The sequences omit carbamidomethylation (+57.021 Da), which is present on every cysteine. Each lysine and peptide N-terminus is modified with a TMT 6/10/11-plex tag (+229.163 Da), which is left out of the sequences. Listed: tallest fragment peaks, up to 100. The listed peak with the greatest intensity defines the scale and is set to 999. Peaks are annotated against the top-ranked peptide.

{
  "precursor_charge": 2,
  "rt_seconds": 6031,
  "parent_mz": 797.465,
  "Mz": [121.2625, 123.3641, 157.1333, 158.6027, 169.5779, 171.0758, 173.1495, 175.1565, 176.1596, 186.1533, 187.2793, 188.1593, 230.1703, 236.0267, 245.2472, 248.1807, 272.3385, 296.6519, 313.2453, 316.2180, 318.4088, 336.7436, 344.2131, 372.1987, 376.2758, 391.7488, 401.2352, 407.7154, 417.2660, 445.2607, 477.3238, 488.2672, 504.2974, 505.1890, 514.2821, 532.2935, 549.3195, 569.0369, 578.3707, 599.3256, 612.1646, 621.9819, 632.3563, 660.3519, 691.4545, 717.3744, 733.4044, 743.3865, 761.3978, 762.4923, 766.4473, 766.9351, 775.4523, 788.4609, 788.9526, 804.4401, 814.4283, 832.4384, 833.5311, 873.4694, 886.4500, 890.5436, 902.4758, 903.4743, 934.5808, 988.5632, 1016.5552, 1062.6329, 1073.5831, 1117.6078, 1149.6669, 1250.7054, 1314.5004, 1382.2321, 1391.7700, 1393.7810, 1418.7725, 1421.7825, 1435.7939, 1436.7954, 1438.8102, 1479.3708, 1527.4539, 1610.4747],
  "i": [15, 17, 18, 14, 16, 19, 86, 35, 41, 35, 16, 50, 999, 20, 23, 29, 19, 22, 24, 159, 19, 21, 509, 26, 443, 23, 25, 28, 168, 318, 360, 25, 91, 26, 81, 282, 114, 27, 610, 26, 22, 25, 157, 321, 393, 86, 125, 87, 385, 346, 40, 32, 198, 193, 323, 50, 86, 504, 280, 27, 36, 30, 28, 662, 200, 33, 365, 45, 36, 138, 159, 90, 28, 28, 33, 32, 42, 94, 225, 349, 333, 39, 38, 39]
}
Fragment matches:
376.2758  y1
477.3238  y2
578.3707  y3
691.4545  y4
762.4923  y5
833.5311  y6
417.2660  y6 2+
934.5808  y7
1062.6329  y8
1149.6669  y9
1250.7054  y10
344.2131  b1
445.2607  b2
532.2935  b3
660.3519  b4
761.3978  b5
832.4384  b6
903.4743  b7
1016.5552  b8
1117.6078  b9
514.2821  b3-H2O
743.3865  b5-H2O
814.4283  b6-H2O
886.4500  b7-NH3
316.2180  a1
504.2974  a3
632.3563  a4
733.4044  a5
804.4401  a6
988.5632  a8
788.4609  precursor-H2O 2+
788.9526  precursor-NH3 2+
230.1703  cleaved tag
Peptide candidates:
#1 NTSQTAAITTK 0.99
Formula: C62[13C]8H122N16[15N]2O23
Theoretical neutral mass: 1592.9139 Da
Explained intensity: 77%
Bond coverage: 10 of 10
From protein: Serine/threonine-protein phosphatase 4 regulatory subunit 3A (PPP4R3A, Q6IN85)
Residues: 787-797
Measured neutral mass: 1592.915 Da
Residues the ladder does not order: none

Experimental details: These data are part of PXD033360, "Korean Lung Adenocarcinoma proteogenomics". This sample is of Homo sapiens origin. Sample conditions: material: lung tissue; clinical group: never-smoker lung adenocarcinoma without EGFR or ALK alteration; extract: tryptic peptides, high-pH reversed-phase fraction, global proteome; fraction: 20. Peptides were generated by digestion with trypsin. The instrument was Q Exactive, and the fragmentation method was HCD.